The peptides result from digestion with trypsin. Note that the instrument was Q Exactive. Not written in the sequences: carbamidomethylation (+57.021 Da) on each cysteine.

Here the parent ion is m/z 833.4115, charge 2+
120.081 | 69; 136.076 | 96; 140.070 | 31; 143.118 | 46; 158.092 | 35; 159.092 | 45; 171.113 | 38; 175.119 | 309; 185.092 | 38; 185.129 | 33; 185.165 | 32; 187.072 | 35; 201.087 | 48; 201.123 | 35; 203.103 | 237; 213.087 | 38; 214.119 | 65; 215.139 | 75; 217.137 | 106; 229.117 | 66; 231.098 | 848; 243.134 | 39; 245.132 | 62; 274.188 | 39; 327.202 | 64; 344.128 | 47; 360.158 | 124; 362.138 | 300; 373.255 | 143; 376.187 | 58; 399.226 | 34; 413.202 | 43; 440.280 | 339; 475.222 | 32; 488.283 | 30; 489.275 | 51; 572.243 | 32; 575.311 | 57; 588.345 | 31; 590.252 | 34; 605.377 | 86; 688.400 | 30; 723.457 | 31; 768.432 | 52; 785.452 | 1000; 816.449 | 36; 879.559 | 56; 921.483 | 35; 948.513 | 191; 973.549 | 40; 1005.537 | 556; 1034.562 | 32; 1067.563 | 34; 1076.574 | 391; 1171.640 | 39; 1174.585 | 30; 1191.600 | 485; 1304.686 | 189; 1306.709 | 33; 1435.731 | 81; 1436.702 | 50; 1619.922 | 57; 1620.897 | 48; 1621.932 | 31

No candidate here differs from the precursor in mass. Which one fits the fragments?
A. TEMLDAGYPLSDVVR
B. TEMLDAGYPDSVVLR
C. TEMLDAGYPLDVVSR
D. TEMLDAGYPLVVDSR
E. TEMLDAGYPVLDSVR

TEMLDAGYPLSDVVR, option A. The b and y ions that match come to 17 for A, 13 for B, 14 for C, 14 for D and 14 for E.

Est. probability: 0.99
Fragment assignments:
  785.452 y7
  231.098 b2
  1005.537 y9
  1191.600 y11
  1076.574 y10
  175.119 y1
  362.138 b3
  203.103 a2
  948.513 y8
  1304.686 y12
  373.255 y3
  360.158 int MLD
  217.137 int ML-28
  136.076 imm(Y)
  1435.731 y13
  229.117 int LD
  245.132 int ML
  575.311 y5
  768.432 y7-17
  344.128 b3-18
  413.202 int PLSD
  274.188 y2
  213.087 b2-18
  158.092 y1-17
  187.072 int DA
  201.123 int LS
  590.252 b5
  475.222 b4
  572.243 b5-18
  688.400 y6
  488.283 y4